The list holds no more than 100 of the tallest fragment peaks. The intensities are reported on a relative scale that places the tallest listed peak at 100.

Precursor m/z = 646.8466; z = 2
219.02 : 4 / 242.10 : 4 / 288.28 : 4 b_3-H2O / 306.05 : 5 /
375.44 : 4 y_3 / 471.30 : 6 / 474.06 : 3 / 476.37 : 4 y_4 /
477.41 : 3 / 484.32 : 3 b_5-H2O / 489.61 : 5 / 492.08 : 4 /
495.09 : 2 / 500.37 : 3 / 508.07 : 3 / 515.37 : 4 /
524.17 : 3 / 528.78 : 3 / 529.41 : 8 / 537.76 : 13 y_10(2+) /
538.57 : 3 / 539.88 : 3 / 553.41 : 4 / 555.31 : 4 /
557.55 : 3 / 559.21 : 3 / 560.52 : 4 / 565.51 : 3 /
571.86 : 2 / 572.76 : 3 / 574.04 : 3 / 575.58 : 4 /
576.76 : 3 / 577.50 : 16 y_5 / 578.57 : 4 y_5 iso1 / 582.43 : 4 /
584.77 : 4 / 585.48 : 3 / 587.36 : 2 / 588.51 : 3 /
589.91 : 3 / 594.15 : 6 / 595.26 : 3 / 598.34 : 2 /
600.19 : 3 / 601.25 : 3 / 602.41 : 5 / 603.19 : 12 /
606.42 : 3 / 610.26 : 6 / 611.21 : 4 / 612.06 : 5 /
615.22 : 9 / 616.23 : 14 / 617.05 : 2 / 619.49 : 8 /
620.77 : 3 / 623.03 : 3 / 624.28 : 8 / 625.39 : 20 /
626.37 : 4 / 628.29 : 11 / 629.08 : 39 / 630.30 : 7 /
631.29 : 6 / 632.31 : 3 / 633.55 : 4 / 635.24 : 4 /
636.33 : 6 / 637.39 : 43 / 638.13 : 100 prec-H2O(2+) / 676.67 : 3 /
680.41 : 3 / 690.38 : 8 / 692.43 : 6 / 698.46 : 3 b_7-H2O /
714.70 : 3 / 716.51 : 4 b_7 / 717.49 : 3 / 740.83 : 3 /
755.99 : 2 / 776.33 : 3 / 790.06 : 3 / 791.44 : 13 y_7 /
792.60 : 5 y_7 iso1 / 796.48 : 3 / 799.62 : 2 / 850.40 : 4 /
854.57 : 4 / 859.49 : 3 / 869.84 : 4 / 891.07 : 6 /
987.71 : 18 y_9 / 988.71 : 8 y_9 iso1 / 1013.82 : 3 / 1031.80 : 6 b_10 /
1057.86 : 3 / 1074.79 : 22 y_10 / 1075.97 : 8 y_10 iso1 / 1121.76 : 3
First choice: AM(ox)SPVTITTISR (confidence 99%)
Monoisotopic mass: 1291.6806 Da
Mass error: -1.5 ppm
Matched intensity: 35%
Bond coverage: 7 of 11
Residues the ladder does not order: A1-M2, P4-V5, T6-I7, S11-R12

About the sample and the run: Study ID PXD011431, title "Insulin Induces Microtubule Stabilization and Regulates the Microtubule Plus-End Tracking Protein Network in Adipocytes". Organisms in this study: Rattus norvegicus and Mus musculus. Immunoprecipitation, SDS-PAGE with Coomassie stain; interactome lanes cut into seven slices or single protein bands excised; in-gel trypsin digestion, C18 desalting; LC-MS/MS on Orbitrap Elite and Orbitrap Fusion Lumos. Low-resolution MS/MS; allow 0.5 m/z on fragment masses.